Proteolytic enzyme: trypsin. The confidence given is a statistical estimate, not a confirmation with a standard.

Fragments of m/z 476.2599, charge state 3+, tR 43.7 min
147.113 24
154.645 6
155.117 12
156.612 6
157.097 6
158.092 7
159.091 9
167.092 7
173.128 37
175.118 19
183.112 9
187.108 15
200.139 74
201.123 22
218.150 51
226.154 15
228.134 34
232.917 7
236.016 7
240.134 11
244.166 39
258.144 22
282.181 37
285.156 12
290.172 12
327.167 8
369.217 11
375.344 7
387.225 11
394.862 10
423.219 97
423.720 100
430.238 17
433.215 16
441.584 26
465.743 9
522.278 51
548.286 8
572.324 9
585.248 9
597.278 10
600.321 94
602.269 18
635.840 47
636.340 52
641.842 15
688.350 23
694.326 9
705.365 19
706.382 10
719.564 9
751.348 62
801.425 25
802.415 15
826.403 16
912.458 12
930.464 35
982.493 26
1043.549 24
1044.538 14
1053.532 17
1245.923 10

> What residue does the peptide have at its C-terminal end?
Residue: lysine (K).

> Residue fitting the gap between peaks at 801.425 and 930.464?
A gap of 129.039 fits glutamate (E), residue mass 129.043.

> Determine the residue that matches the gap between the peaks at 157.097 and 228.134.
They sit 71.037 apart, and that matches alanine (A) (residue mass 71.037).

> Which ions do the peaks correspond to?
147.113 y1; 157.097 b1; 167.092 y3^2+; 200.139 a2; 201.123 y2-NH3; 218.150 y2; 228.134 b2; 285.156 b3; 522.278 y9^2+; 600.321 y11^2+; 635.840 y12^2+; 636.340 y12^2+ iso1; 801.425 y7; 912.458 y8-H2O; 930.464 y8; 1043.549 y9

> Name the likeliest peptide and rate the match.
[+57.0215]-VAGVLETNRPDAK (0.85) or none of these (0.15)

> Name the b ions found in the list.
b1, b2 and b3.